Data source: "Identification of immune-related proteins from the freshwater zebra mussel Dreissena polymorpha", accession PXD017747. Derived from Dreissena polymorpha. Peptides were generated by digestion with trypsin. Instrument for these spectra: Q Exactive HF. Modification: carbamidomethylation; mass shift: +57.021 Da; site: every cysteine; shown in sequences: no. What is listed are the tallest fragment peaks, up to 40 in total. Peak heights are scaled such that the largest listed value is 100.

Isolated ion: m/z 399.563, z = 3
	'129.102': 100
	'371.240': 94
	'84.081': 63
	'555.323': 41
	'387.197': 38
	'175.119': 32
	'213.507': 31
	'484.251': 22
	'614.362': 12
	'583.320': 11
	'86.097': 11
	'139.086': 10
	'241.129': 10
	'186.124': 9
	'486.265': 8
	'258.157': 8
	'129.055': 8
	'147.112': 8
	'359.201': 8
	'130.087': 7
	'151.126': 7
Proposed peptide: TREPVKDPVR
Confidence in the match: 99%
Mods: none; Chemical formula: C51H89N17O16; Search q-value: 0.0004; Taxon: Dreissena polymorpha; Measured neutral mass: 1195.667 Da
Ion assignments:
mz,ion
84.081,imm K-NH3
175.119,y1
186.124,y3++
241.129,b2-NH3
258.157,b2
359.201,a3
371.240,y3
387.197,b3
484.251,b4
486.265,y4
555.323,a5
583.320,b5
614.362,y5